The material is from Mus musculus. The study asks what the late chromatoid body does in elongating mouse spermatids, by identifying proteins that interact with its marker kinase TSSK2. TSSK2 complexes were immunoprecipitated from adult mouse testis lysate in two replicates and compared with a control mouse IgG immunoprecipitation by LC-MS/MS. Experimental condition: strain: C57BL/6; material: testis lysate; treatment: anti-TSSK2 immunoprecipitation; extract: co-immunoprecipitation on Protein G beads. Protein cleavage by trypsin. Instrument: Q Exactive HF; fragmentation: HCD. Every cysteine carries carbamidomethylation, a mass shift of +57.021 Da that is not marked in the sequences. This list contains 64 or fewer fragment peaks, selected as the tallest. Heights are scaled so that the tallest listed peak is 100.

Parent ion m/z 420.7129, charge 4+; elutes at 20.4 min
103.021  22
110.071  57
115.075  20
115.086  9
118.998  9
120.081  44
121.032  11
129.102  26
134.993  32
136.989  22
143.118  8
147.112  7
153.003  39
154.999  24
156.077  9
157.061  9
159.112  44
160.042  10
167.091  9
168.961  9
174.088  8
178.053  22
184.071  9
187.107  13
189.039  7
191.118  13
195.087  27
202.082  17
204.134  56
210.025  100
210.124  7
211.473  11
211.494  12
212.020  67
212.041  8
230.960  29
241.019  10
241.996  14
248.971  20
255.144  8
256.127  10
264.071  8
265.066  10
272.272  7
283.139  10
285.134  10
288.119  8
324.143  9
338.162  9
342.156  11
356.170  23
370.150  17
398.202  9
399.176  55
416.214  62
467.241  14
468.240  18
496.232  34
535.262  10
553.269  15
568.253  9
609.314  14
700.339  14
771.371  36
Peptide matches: {"GHFGPINSVAFHPDGK": "99%"}
Modified residues: none
Precursor mass error: +0.5 ppm
Bond coverage: 11 of 15
Protein: Eukaryotic translation initiation factor 3 subunit I (Eif3i, Q9QZD9)
Position in protein: 283-298
Precursor neutral mass: 1678.822 Da
What each peak is:
110.07 → imm. H
120.08 → imm. F
129.10 → y1-18
147.11 → y1
167.09 → a2
187.11 → y2-17
195.09 → b2
204.13 → y2
324.14 → b3-18
342.16 → b3
356.17 → internal-AFH
398.20 → y4-18
399.18 → b4
416.21 → y4
496.23 → b5
535.26 → y5-18
553.27 → y5
609.31 → b6
700.34 → y6
771.37 → y7